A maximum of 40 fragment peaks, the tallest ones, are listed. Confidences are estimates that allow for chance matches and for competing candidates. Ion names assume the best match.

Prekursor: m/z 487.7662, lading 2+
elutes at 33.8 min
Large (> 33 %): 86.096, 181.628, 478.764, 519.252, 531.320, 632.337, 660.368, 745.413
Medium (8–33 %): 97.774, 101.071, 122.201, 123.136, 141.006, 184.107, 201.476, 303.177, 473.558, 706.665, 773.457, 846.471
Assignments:
- 303.18: y3
- 519.25: y5
- 632.34: y6
- 745.41: y7
- 846.47: y8
- 101.07: a1
- 478.76: precursor-H2O 2+
- 86.10: Imm-L/I
Plausible peptides:
* QTILSEAGR, near certain
Modified residues: none
Explained intensity: 56%
Bond coverage: 5 of 8
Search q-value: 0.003
Precursor neutral mass: 973.518 Da

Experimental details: The biological source of the sample is Arabidopsis thaliana. The sample: genotype: DCS1 overexpression (YFP tag); treatment: immunoprecipitation bait DCS1 (YFP tag). The proteins were cleaved with trypsin. Tandem mass spectra were obtained on Orbitrap Fusion by means of HCD fragmentation.